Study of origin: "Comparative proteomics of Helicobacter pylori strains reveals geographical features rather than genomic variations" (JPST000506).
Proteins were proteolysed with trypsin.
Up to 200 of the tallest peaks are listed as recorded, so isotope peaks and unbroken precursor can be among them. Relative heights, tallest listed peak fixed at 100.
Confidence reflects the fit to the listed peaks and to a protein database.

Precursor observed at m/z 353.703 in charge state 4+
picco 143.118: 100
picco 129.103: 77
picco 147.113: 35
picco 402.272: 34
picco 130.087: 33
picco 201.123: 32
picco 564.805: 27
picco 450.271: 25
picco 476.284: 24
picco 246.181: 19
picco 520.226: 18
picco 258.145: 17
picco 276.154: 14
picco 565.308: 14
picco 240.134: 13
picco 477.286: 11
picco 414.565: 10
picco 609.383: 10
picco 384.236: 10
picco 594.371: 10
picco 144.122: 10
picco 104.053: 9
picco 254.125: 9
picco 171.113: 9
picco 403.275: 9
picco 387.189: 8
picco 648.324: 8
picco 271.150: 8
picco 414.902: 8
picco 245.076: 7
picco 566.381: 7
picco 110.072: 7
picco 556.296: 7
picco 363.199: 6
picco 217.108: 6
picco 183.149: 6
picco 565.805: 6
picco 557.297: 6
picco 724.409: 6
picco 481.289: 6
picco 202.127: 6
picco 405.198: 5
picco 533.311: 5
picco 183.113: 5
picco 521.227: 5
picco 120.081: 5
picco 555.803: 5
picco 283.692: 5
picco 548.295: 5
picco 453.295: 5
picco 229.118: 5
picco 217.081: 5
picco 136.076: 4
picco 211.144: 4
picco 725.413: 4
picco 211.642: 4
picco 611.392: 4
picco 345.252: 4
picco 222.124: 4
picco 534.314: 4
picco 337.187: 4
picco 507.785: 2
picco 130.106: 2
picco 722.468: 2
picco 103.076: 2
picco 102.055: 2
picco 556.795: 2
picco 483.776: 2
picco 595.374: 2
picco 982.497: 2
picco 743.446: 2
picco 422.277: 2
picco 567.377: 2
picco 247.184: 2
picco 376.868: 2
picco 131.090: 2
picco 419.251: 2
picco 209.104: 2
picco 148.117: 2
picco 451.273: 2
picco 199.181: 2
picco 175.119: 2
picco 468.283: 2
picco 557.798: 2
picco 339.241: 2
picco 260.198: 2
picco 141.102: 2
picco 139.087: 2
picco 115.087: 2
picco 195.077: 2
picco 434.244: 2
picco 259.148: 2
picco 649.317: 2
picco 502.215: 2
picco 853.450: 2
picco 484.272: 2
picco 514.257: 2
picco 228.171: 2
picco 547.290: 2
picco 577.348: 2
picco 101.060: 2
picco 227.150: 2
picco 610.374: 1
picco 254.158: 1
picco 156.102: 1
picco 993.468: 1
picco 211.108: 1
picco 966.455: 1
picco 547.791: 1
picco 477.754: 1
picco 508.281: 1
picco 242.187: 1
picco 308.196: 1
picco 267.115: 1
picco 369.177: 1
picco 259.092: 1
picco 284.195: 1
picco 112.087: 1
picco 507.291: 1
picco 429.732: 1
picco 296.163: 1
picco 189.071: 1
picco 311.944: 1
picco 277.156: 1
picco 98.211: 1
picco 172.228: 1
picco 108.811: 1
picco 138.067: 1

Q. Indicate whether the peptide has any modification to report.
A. No reportable modification.

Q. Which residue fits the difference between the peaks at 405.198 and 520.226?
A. They sit 115.028 apart, and that matches aspartate (D) (residue mass 115.027).

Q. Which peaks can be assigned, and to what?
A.
mz,ion
147.113,y1 +K
276.154,y2 +E
405.198,y3 +E
520.226,y4 +D
648.324,y5 +K
429.732,y7²⁺ +PL
507.785,y8²⁺ +R
564.805,y9²⁺ +N
376.868,y9³⁺
414.565,y10³⁺ +L
171.113,b2 +GL
129.103,y1-H2O
130.087,y1-NH3
258.145,y2-H2O
387.189,y3-H2O
502.215,y4-H2O
555.803,y9-H2O²⁺
556.296,y9-NH3²⁺
143.118,a2
339.241,internal PLK
384.236,internal LNR
481.289,internal LNRP
102.055,immonium E
112.087,immonium R-NH3
130.106,y1-H2O+i
131.090,y1-NH3+i
144.122,a2+i
148.117,y1+i
259.148,y2-H2O+i
277.156,y2+i
414.902,y10³⁺+i
521.227,y4+i
556.795,y9-NH3²⁺+i
565.308,y9²⁺+i
565.805,y9²⁺+2i

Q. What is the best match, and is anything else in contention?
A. GLLNRPLKDEEK
ID confidence: 0.99
Lower-ranked matches: n/a

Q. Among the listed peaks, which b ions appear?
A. b2.

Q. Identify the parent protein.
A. Periplasmic protein (NCTC13094_00015, A0A377RNZ7, Helicobacter pylori), residues 94 to 105 (not unique: other genes encoding it, 16).

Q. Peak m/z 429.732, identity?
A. m/z 429.732 is due to y7²⁺, that is, the last 7 residues (PLKDEEK), charge 2+.

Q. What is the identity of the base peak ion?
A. m/z 143.118 is identified as a2, representing the first 2 residues (GL), charge 1+, minus CO.